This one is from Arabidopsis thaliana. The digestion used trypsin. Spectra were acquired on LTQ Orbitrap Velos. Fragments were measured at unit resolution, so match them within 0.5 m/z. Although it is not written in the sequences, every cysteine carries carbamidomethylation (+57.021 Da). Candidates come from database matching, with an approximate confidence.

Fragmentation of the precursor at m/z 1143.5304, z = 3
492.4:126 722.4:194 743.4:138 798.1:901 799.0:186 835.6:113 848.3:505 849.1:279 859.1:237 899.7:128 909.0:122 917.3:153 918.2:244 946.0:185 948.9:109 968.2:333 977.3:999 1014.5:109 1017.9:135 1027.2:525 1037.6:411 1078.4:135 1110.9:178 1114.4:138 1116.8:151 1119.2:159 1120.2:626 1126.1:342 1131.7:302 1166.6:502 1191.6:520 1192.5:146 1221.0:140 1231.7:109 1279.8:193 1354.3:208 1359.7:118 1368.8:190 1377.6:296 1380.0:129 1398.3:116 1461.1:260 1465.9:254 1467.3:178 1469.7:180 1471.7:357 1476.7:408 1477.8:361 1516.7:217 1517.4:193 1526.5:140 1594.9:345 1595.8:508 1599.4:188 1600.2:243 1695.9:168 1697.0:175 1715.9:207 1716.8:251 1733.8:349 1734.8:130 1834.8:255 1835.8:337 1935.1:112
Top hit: (+42.01)-ADDSGFQSNNLWVGSLTPETTESDLTELFGR, doubtful, 25%
Annotation: 977.3 [y18++]; 798.1 [y14++]; 1191.6 [b11]; 848.3 [y15++]; 1166.6 [y10]; 1037.6 [y9]; 1476.7 [b13]; 1477.8 [b13 isotope]; 1733.8 [b16]; 1594.9 [y14]; 1835.8 [b17 isotope]; 968.2 [y18-H2O++]; 1377.6 [b12]; 1834.8 [b17]; 1716.8 [b16-NH3]; 918.2 [b17++]; 1516.7 [b14-NH3 or b28-H2O++]; 1354.3 [b25++]; 722.4 [y6]; 1368.8 [y12]; 1599.4 [b29++]; 1697.0 [y15 isotope]; 1695.9 [y15]; 1192.5 [b11 isotope]; 1078.4 [b10]; 1734.8 [b16 isotope]; 492.4 [y4]; 909.0 [b17-H2O++]; 1359.7 [b12-H2O]; 835.6 [y7]; 948.9 [y17++]